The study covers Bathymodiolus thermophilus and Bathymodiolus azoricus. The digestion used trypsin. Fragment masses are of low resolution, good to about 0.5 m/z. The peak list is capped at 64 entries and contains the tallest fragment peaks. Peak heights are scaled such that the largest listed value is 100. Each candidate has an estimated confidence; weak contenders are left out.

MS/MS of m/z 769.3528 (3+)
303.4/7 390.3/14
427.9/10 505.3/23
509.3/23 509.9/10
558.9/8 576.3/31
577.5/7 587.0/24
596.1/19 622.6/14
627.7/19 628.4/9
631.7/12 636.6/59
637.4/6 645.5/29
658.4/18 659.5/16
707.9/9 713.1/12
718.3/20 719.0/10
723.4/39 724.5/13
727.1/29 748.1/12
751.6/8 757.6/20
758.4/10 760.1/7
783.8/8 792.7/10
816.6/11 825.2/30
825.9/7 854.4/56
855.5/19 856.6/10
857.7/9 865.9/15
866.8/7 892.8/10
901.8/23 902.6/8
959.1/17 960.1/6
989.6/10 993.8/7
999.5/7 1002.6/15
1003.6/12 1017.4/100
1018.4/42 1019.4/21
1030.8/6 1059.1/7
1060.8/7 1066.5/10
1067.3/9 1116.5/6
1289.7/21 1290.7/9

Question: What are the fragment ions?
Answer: 1017.4 = y9 | 636.6 = b12-H2O^2 | 854.4 = y8 | 1018.4 = y9 13C | 723.4 = y7 | 576.3 = y6 | 825.2 = y15^2 | 645.5 = b12^2 | 727.1 = b13^2 | 587.0 = b11-H2O^2 | 509.3 = y9^2 | 901.8 = b16^2 | 505.3 = y5 | 1289.7 = b12 | 855.5 = y8 13C | 596.1 = b11^2 | 658.4 = b6 | 959.1 = b17^2 | 865.9 = b15^2 | 1002.6 = b18^2 | 390.3 = y4 | 724.5 = y7 13C | 1066.5 = b20^2 | 427.9 = y8^2 | 989.6 = b9 | 792.7 = b14^2 | 1290.7 = b12 13C | 558.9 = y10^2 | 577.5 = y6 13C | 1060.8 = y19^2 | 303.4 = y3 | 999.5 = y9-H2O | 1116.5 = y10

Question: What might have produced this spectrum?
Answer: GETEKLPSFNSVYMM(+15.99)ADSGAR
Assignment confidence: very high
Not ruled out: none in contention

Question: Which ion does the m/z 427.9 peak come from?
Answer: m/z 427.9 is due to y8^2, that is, the last 8 residues (MMADSGAR), charge 2+.

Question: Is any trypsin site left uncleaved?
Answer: 1; cleavage was missed after K5.